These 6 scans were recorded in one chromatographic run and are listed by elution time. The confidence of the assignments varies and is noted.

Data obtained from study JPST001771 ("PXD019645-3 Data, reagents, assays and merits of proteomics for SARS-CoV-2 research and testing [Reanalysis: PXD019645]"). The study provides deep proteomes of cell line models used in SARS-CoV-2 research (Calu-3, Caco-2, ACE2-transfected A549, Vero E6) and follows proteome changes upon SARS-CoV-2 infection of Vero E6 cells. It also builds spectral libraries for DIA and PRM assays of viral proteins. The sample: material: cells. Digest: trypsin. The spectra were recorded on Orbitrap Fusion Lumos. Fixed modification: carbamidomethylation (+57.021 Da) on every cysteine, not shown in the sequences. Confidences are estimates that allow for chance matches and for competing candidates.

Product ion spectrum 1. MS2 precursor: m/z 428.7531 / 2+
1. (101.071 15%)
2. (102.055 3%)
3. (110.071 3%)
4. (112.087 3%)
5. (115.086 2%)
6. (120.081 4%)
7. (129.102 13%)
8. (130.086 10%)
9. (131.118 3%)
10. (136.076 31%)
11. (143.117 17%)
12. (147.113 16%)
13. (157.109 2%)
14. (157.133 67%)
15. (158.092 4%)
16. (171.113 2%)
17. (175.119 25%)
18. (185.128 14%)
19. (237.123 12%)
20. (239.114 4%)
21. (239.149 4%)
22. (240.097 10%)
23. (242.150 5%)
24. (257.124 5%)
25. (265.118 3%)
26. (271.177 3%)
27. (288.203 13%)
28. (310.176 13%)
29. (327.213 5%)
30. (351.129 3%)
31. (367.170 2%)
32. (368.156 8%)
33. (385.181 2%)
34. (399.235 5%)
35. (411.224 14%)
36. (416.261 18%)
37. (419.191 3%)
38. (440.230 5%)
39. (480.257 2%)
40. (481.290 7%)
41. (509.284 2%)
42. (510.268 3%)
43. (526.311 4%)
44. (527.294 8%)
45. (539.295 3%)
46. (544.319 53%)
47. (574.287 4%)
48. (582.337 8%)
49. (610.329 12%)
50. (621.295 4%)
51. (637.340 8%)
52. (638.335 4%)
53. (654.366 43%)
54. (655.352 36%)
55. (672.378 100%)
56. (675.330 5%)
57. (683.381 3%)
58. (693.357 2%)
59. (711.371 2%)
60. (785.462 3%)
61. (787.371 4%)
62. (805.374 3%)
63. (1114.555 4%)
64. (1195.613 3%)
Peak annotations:
- 175.119: y1
- 288.203: y2
- 416.261: y3
- 544.319: y4
- 672.378: y5
- 785.462: y6
- 185.128: b2
- 157.109: y1-H2O
- 158.092: y1-NH3
- 271.177: y2-NH3
- 399.235: y3-NH3
- 526.311: y4-H2O
- 527.294: y4-NH3
- 655.352: y5-NH3
- 157.133: a2
- 242.150: internal LQ
- 257.124: internal QQ
- 385.181: internal QQQ
- 101.071: imm Q
- 112.087: imm R-NH3
Peptide matches:
  ALQQQLR (tentative, 50%)
  ALQQQIR (tentative, 50%)
The sequence fits with Ile and with Leu.
Observed mass: 855.492 Da
Probable second peptide in the scan: AVRPGETYTYK [z=3] - y1 147.113, b2 171.113, y2 310.176, b3 327.213, y3 411.224, b5 481.290, y4 574.287, b6 610.329, y5 675.330, y9 1114.555

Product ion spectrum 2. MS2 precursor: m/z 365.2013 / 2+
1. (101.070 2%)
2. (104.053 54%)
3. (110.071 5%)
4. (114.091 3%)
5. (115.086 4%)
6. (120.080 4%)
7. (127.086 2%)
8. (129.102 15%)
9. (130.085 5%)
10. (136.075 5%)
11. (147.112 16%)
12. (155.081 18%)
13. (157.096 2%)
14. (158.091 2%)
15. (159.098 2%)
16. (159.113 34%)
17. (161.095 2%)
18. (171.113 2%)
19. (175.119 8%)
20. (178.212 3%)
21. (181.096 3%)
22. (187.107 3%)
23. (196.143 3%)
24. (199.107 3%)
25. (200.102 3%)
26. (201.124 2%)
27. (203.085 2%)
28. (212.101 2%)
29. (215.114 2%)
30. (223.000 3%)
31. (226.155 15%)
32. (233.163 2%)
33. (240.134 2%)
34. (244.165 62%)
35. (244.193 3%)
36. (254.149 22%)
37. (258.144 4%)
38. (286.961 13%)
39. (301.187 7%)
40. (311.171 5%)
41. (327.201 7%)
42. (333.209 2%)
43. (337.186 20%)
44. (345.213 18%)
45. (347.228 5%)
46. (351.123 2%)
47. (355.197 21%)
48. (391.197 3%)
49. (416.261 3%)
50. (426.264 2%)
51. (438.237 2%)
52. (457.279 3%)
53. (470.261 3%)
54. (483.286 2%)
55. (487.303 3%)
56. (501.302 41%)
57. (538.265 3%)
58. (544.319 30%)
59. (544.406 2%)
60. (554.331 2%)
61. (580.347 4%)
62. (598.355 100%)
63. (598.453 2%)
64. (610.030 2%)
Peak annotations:
- 147.112: y1
- 244.165: y2
- 345.213: y3
- 501.302: y5
- 598.355: y6
- 129.102: y1-H2O
- 130.085: y1-NH3
- 226.155: y2-H2O
- 327.201: y3-H2O
- 580.347: y6-H2O
- 127.086: internal PG-CO
- 155.081: internal PG
- 157.096: internal GV
- 171.113: internal TP-CO
- 181.096: internal TP-H2O
- 199.107: internal TP
- 201.124: internal VT
- 240.134: internal GVT-H2O
- 254.149: internal PGV
- 258.144: internal GVT
- 355.197: internal PGVT
- 104.053: imm M
Peptide matches:
  MPGVTPK (good, 90%)
Formula: C32H56N8O9S | Calculated mass: 728.3891 Da | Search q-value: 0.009 | Observed mass: 728.388 Da | Residues whose order the peaks leave open: G3-V4

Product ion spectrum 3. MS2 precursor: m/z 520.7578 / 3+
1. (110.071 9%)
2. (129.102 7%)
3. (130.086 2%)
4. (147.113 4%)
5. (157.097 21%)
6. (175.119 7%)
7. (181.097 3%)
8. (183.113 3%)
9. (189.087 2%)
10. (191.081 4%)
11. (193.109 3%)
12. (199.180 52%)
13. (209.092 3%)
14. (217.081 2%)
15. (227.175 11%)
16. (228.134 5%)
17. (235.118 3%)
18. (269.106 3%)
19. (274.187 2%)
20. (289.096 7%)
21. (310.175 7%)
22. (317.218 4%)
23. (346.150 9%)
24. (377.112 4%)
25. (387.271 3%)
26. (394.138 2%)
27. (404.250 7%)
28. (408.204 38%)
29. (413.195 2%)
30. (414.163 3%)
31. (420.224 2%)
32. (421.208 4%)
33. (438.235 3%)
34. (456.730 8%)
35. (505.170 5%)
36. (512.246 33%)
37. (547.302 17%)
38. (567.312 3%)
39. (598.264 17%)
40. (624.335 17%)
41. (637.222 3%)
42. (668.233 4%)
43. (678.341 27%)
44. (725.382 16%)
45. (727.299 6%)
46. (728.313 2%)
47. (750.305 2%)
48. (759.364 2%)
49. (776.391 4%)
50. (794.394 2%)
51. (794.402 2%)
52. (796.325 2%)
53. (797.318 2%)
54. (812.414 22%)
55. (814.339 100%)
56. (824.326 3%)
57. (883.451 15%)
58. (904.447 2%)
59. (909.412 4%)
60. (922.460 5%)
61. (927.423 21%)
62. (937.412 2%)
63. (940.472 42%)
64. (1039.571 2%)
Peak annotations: -
Peptide matches: none found
Observed mass: 1559.252 Da

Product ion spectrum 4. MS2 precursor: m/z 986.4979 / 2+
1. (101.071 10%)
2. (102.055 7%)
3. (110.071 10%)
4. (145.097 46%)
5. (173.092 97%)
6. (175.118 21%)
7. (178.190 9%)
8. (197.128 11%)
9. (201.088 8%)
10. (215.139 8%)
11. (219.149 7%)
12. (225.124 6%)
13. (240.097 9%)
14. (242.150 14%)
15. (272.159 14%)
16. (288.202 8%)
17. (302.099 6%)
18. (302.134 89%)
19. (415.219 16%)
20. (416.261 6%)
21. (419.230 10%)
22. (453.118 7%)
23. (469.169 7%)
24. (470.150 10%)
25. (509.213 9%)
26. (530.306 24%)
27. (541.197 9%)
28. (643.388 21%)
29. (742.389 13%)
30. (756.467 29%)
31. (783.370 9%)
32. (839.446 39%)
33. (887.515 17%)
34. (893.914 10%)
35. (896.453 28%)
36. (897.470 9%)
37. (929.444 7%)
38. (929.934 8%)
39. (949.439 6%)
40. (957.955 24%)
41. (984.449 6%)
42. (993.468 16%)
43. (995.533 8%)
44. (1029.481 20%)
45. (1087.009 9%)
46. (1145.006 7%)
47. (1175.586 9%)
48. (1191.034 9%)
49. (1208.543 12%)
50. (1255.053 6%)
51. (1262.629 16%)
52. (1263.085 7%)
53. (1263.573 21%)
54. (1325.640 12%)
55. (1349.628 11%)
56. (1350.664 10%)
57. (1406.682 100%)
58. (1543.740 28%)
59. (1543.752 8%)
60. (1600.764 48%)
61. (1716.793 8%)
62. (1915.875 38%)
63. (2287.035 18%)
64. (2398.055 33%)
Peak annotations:
- 742.389: y7
- 839.446: y8
- 896.453: y9
- 995.533: y10
- 1325.640: y14
- 173.092: b2
- 272.159: b3
- 419.230: b4
- 1406.682: b15-H2O
- 145.097: a2
- 101.071: imm Q
- 102.055: imm E
Peptide matches:
  TAVFVEGGSEVGPPPAQAMK (good, 90%)
Formula: C87H138N22O28S | Calculated mass: 1970.9772 Da | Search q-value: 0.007 | Observed mass: 1970.981 Da | Residues whose order the peaks leave open: T1-A2, V5-E6, G7-E10, P14-K20
Probable second peptide in the scan: TAELQQDDAAGAADGHGSSCQMLLNQLR [z=3] - y1 175.118, y2 288.202, b3 302.134, b4 415.219, y3 416.261, y4 530.306, y5 643.388, y6 756.467, y7 887.515, y10 1262.629, y13 1543.740, y14 1600.764

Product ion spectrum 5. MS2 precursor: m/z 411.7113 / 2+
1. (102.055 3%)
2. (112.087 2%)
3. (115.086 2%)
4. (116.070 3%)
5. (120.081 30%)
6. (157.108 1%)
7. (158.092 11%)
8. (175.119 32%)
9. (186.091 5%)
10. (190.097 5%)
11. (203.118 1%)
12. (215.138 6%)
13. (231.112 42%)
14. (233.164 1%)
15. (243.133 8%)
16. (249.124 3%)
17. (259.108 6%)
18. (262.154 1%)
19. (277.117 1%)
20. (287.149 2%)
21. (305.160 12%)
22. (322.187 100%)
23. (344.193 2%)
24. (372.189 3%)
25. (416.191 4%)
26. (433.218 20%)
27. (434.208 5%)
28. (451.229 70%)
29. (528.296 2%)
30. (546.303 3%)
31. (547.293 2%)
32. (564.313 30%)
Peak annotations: -
Peptide matches: unidentified
Observed mass: 821.408 Da

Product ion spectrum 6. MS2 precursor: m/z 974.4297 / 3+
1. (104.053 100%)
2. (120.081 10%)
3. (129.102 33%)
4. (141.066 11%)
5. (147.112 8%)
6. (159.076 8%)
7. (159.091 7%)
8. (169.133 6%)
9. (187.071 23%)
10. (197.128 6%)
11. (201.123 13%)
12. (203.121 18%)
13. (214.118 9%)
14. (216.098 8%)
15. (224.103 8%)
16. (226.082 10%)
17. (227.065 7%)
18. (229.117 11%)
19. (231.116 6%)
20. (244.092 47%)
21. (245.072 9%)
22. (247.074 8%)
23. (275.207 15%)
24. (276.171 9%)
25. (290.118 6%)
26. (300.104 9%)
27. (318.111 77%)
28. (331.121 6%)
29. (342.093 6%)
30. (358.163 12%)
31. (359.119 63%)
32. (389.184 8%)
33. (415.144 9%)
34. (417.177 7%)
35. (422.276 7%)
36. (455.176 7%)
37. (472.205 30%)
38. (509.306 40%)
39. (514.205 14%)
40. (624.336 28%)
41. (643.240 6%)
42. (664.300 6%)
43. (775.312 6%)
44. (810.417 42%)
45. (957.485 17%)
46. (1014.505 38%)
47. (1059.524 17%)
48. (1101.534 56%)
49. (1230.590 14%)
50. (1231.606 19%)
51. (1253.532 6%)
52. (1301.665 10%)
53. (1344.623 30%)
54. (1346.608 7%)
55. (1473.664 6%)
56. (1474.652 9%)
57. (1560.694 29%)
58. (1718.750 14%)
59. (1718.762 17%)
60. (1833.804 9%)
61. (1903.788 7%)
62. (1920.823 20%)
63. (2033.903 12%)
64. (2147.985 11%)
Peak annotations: -
Peptide matches: no peptide assigned
Observed mass: 2920.267 Da